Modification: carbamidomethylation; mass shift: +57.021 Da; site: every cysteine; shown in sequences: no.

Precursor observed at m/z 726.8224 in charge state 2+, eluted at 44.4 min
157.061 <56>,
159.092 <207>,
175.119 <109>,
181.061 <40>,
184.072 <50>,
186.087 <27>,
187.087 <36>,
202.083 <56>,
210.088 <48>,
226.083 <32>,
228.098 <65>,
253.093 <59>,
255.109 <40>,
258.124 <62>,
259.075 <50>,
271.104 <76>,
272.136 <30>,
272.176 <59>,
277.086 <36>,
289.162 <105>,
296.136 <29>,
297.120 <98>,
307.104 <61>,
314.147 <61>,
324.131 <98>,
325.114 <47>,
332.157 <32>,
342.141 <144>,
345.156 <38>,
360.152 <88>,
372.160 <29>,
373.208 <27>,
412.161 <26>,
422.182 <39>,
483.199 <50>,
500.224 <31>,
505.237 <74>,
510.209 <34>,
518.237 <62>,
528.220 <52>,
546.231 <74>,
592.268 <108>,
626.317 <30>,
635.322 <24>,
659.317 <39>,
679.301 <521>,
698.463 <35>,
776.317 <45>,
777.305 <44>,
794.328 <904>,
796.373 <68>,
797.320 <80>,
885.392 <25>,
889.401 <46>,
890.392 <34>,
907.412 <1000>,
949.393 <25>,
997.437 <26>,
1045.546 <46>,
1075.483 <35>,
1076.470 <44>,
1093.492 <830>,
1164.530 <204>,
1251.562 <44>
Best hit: GGSSAWLDSSSENR
Assignment confidence: 99%
Formula: C58H89N19O25 | Theoretical neutral mass: 1451.6277 Da | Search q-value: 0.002 | Precursor neutral mass: 1451.630 Da
Explained peaks: 159.092 Imm-W; 175.119 y1; 184.072 b3-H2O; 202.083 b3; 258.124 int(AW); 271.104 b4-H2O; 272.136 y2-NH3; 289.162 y2; 332.157 a5; 342.141 b5-H2O; 345.156 int(SAW); 360.152 b5; 505.237 y4; 518.237 a6; 528.220 b6-H2O; 546.231 b6; 592.268 y5; 659.317 b7; 679.301 y6; 776.317 y7-H2O; 777.305 y7-NH3; 794.328 y7; 889.401 y8-H2O; 890.392 y8-NH3; 907.412 y8; 1075.483 y9-H2O; 1076.470 y9-NH3; 1093.492 y9; 1164.530 y10; 1251.562 y11

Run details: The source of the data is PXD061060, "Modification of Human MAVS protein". The sample under study is from Homo sapiens. Experimental condition: strain: HEK293; material: immunoprecipitated MAVS protein gel band; genotype: MAVS overexpression (plasmid transfection); time: 24 h after transfection; extract: MAVS immunoprecipitation, in-gel trypsin digest. Enzyme: trypsin. Instrument: Orbitrap Exploris 480, HCD.